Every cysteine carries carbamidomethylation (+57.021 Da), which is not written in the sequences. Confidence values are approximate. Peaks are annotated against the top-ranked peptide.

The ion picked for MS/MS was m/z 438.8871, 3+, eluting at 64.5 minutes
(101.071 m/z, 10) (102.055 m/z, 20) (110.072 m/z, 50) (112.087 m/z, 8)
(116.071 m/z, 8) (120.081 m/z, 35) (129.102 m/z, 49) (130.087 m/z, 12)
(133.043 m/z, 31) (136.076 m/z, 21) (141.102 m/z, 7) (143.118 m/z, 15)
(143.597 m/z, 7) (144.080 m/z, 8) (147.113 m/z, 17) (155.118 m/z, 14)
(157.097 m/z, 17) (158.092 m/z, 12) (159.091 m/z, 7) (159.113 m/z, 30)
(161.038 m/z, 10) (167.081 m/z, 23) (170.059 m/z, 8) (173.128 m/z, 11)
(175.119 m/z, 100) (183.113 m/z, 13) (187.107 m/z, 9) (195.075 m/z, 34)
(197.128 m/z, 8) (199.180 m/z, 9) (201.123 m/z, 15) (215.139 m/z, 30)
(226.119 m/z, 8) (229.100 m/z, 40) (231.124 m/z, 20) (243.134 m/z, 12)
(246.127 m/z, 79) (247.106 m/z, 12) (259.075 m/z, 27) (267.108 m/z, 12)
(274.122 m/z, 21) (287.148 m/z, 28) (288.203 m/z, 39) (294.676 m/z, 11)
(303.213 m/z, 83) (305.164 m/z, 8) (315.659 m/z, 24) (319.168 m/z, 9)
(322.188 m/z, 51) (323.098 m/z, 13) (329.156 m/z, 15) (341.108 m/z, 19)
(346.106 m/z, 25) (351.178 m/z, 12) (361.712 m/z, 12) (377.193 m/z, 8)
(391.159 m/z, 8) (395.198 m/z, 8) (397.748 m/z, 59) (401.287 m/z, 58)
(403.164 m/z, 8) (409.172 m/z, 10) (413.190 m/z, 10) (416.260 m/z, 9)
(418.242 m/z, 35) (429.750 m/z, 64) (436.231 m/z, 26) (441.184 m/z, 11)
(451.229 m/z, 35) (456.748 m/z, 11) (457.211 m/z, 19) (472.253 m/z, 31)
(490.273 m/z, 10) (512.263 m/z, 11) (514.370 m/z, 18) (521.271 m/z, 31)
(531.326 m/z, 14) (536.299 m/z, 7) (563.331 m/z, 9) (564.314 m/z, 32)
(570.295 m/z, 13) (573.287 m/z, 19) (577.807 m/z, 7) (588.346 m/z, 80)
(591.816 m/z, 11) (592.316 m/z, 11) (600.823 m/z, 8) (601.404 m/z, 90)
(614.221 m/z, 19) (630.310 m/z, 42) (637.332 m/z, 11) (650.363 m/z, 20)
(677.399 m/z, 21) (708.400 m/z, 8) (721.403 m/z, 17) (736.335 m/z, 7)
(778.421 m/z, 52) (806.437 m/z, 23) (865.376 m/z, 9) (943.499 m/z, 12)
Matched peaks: 102.06: imm E; 112.09: imm R-NH3; 133.04: a1; 143.60: y2-NH3++; 158.09: y1-NH3; 175.12: y1; 246.13: a2; 274.12: b2; 294.68: y5++; 303.21: y2; 323.10: int. ED[Dehydrated]N-H2O; 341.11: int. ED[Dehydrated]N; 403.16: b3; 418.24: y3; 456.75: y8++; 512.26: y9-H2O++; 521.27: y9++; 531.33: y4; 577.81: y10++; 588.35: y5; 614.22: b5
Proposed sequence: CLED[Dehydrated]NLGIDKR [85%]
Theoretical neutral mass: 1313.6398 Da
Bonds covered: 9 of 10
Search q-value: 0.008
Measured neutral mass: 1313.639 Da

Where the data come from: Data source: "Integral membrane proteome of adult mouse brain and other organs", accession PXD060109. The sample derives from Mus musculus. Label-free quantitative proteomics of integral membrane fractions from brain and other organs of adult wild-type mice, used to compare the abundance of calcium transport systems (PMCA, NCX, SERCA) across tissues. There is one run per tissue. Conditions of this sample: genotype: wild type; material: forebrain; extract: integral membrane fraction (carbonate-extracted); time: adult. Cleaved with trypsin.